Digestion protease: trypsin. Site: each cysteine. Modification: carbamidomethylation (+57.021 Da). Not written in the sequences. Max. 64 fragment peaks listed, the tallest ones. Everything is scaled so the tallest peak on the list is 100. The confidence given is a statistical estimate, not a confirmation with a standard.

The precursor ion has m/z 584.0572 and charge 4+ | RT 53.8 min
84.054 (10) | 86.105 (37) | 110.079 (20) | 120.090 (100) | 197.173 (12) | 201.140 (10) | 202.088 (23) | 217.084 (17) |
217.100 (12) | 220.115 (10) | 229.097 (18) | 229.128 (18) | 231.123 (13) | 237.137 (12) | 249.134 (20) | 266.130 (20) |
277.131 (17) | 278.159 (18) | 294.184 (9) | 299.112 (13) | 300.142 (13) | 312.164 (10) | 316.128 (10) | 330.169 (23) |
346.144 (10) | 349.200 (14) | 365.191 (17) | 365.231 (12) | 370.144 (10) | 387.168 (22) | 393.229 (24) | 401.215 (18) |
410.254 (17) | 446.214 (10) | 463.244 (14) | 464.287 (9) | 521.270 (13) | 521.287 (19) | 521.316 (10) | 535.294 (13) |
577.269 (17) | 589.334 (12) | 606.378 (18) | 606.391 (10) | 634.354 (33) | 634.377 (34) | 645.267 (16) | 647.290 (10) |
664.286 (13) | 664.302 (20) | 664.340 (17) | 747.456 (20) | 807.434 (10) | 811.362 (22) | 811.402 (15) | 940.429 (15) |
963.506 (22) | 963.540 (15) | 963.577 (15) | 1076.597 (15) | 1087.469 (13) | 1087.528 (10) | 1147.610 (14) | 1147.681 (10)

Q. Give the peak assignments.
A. 278.159 -> y_2 +MK, 349.200 -> y_3 +A, 463.244 -> y_4 +N, 577.269 -> y_5 +N, 664.302 -> y_6 +S, 811.362 -> y_7 +F, 940.429 -> y_8 +E, 1087.469 -> y_9 +F, 393.229 -> b_4, 521.287 -> b_5 +Q, 634.377 -> b_6 +L, 747.456 -> b_7 +I, 963.540 -> b_9 +TD, 1076.597 -> b_10 +L, 1147.681 -> b_11 +A, 446.214 -> y_4-NH3, 647.290 -> y_6-NH3, 365.231 -> b_7-H2O++, 606.378 -> a_6, 312.164 -> internal-ITD-H2O, 316.128 -> internal-SNN, 330.169 -> internal-ITD, 365.191 -> internal-VHQ, 387.168 -> internal-SNNA

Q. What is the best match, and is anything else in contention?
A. {"GVVHQLITDLAVFEFSNNAMK": "99%"}

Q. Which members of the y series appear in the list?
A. y2, y3, y4, y5, y6, y7, y8 and y9.

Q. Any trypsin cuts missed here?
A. There are none.

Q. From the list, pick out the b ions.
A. b4, b5, b6, b7, b9, b10 and b11.